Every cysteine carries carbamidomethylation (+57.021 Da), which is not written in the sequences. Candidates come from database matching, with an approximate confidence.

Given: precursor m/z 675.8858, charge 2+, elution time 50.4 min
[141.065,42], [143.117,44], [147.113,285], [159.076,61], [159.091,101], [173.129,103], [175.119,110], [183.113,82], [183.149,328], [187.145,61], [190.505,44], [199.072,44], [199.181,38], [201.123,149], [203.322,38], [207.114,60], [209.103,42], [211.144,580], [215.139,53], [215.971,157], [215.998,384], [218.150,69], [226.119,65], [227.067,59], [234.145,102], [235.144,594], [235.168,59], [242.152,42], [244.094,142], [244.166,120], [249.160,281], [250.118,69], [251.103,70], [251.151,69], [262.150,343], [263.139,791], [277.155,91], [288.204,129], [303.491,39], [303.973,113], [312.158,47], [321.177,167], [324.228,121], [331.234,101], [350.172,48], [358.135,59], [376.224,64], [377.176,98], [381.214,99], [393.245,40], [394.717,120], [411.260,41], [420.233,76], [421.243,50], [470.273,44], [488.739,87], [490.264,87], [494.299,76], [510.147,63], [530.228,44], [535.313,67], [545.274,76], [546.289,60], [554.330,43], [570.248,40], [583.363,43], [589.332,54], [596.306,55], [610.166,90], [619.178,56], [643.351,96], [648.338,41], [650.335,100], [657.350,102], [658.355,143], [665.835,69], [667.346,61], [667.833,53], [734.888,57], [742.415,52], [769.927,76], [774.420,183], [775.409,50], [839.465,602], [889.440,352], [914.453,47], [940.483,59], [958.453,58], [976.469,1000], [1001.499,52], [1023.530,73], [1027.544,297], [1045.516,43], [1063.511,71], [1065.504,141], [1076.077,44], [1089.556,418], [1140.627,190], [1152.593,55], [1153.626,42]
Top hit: PLISTPPVSSQPK
Reliability: 0.99
Alternatives: none close
PTMs: none | Elemental formula: C61H103N15O19 | Matched intensity: 24% | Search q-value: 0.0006 | Observed mass: 1349.757 Da
Identified fragments: 147.113 is y1 | 183.149 is a2 | 211.144 is b2 | 244.166 is y2 | 324.228 is b3 | 381.214 is int(PPVS) | 393.245 is b4-H2O | 411.260 is b4 | 420.233 is y8++ | 494.299 is b5-H2O | 546.289 is y5 | 596.306 is int(PPVSSQ) | 742.415 is y7 | 839.465 is y8 | 1027.544 is y10 | 1140.627 is y11

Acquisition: The sample originates from Bos taurus. Sample details: material: testes parenchyma. The proteins had been digested by trypsin. Instrument and fragmentation method: Q Exactive, HCD.